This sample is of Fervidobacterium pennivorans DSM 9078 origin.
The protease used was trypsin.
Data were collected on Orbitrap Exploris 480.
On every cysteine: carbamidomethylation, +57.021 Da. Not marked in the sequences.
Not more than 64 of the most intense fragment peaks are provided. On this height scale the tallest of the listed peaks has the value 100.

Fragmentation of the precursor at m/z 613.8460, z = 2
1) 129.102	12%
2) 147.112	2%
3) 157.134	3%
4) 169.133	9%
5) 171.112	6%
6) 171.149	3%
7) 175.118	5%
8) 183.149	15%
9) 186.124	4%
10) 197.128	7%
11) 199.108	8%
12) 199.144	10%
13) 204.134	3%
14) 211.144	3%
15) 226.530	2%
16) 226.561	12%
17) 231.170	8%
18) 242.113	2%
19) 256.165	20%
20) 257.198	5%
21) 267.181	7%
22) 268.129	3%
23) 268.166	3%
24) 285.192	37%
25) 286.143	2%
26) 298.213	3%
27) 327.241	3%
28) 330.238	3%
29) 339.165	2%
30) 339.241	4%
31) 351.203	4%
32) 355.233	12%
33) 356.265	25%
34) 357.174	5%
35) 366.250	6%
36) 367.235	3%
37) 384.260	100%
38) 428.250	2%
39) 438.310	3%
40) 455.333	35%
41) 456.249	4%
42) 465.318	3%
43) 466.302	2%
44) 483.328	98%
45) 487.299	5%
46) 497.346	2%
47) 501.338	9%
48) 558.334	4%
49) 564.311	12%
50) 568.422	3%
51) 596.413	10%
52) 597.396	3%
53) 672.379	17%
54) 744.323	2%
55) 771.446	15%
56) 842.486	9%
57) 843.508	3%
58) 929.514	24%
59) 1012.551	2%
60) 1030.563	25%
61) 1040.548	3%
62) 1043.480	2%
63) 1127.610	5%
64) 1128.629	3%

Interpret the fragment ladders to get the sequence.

The neutral mass calculated from the precursor m/z 613.8460 and charge 2+ is 1225.677 Da.

y ions in order from the C-terminus, measured from water plus a proton (19.018):
y1 175.118: +156.100 = R
y? 487.299: +312.181 = residues left unassigned
y? 558.334: +71.035 = A
y? 672.379: +114.045 = N
y? 771.446: +99.067 = V
y? 842.486: +71.040 = A
y? 929.514: +87.028 = S
y? 1030.563: +101.049 = T
y? 1127.610: +97.047 = P
What is left from the last y ion to MH+: 99.07 = V

b series | from N-terminus | start H+ (1.007):
b2 197.128: +196.121 = maybe P + V; order not shown
b? 456.249: +259.121 = maybe K + M; order not shown

That gives VPTSAVNA<312.181>R; these steps do not settle the rest.

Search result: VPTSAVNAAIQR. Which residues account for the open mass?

- AIQ: calculated 312.180, observed 312.181
Calculated mass 1225.678 Da; observed 1225.677 Da.

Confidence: very strong
Identified fragments: 169.133 -> a2, 175.118 -> y1, 197.128 -> b2, 256.165 -> AAI internal, 357.174 -> PTSA internal, 428.250 -> a5, 456.249 -> b5, 487.299 -> y4, 558.334 -> y5, 564.311 -> y11^2+, 672.379 -> y6, 771.446 -> y7, 842.486 -> y8, 929.514 -> y9, 1012.551 -> y10-H2O, 1030.563 -> y10, 1127.610 -> y11